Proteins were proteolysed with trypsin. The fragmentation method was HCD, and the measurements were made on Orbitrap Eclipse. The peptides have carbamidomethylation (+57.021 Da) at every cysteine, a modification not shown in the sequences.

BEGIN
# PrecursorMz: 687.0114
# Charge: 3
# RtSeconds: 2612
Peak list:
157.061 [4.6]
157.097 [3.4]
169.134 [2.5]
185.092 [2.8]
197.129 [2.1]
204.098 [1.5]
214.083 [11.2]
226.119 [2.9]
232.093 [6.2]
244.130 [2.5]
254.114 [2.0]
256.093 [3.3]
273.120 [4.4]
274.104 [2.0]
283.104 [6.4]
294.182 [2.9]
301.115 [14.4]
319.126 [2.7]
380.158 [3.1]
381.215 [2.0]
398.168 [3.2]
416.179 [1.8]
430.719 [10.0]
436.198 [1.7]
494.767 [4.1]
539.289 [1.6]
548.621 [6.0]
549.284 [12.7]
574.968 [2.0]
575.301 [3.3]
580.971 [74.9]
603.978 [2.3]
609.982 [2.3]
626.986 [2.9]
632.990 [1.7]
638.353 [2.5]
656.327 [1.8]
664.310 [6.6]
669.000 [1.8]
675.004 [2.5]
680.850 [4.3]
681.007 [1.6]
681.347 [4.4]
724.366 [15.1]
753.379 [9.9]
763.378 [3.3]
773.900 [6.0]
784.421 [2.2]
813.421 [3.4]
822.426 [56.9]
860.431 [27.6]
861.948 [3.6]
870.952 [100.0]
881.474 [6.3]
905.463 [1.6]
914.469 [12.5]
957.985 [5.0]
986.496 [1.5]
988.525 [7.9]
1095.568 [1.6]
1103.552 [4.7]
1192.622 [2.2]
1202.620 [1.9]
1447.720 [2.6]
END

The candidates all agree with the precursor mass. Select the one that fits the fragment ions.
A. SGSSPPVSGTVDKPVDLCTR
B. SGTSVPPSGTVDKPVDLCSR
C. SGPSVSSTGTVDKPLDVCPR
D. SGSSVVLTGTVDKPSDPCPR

A

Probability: 99%
Interpreted peaks: 436.198: y3 | 549.284: y4 | 664.310: y5 | 763.378: y6 | 860.431: y7 | 430.719: y7++ | 988.525: y8 | 494.767: y8++ | 1103.552: y9 | 1202.620: y10 | 680.850: y12++ | 1447.720: y13 | 724.366: y13++ | 773.900: y14++ | 822.426: y15++ | 870.952: y16++ | 914.469: y17++ | 609.982: y17+++ | 957.985: y18++ | 986.496: y19++ | 232.093: b3 | 319.126: b4 | 416.179: b5 | 813.421: y15-H2O++ | 861.948: y16-H2O++ | 905.463: y17-H2O++ | 214.083: b3-H2O | 301.115: b4-H2O | 398.168: b5-H2O | 204.098: a3 | 681.007: precursor-H2O+++ | 157.097: int SP-CO | 169.134: int PV-CO | 185.092: int SP | 197.129: int PV | 244.130: int DK | 294.182: int PPV | 381.215: int SPPV | 681.347: y12++ isotope